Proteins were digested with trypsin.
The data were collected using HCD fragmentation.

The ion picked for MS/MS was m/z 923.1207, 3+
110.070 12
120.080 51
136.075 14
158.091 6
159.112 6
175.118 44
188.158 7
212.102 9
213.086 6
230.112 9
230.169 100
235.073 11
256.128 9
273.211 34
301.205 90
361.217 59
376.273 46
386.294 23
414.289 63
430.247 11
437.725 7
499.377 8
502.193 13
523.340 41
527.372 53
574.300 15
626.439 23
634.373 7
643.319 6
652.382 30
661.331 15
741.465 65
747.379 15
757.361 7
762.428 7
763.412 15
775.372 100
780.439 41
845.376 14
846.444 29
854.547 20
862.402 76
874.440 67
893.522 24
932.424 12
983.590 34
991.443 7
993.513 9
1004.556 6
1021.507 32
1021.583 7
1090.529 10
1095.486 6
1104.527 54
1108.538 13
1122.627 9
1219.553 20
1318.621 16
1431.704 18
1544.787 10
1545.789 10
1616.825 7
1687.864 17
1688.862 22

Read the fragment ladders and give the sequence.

The precursor at m/z 923.1207, charge 3+, has a neutral mass of 2766.340 Da.

y ladder as read from the C-terminus, with water plus a proton (19.018) as the base:
y1 376.273: +357.255 = K(+229.16)
y2 523.340: +147.067 = F
y3 652.382: +129.042 = E
y4 780.439: +128.057 = Q
y5 893.522: +113.083 = L/I
y6 1021.583: +128.061 = Q
y7 1122.627: +101.044 = T
How far from the last y ion to MH+? 1644.72 = a gap (residues unknown)

For the b series, read from the N-terminus and start from a proton (1.007):
b1 301.205: +300.198 = A with the terminal +229.16
b2 430.247: +129.042 = E
b4 574.300: +144.053 = a gap, perhaps G + S
b5 661.331: +87.031 = S
b6 775.372: +114.041 = N
b7 874.440: +99.068 = V
b8 1021.507: +147.067 = F
b9 1108.538: +87.031 = S

Joining the ladders at b 1108.538 and y 1122.627: 537.19 = a gap (residues unknown)

These singly charged ions give only part of the sequence: [TMT6plex]-AE{144.053}SNVFS{537.19}TQLQEFK[TMT6plex]. L = Leu or Ile.

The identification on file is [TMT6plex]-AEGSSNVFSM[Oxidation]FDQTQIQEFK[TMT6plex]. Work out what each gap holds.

144.053 = GS (calculated 144.053)
537.19 = M[Oxidation]FDQ (calculated 537.189)
Calculated mass 2766.358 Da; observed 2766.340 Da.

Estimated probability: 99%
Assigned peaks: 376.27 is y1 | 523.34 is y2 | 652.38 is y3 | 780.44 is y4 | 893.52 is y5 | 1021.58 is y6 | 1122.63 is y7 | 301.21 is b1 | 430.25 is b2 | 574.30 is b4 | 661.33 is b5 | 775.37 is b6 | 874.44 is b7 | 1021.51 is b8 | 1108.54 is b9 | 634.37 is y3-H2O | 762.43 is y4-H2O | 763.41 is y4-NH3 | 1004.56 is y6-NH3 | 643.32 is b5-H2O | 757.36 is b6-H2O | 1090.53 is b9-H2O | 273.21 is a1 | 747.38 is a6 | 846.44 is a7 | 993.51 is a8 | 212.10 is QT-H2O internal | 230.11 is QT internal | 235.07 is SM[Oxidation] internal | 120.08 is imm F | 230.17 is whole tag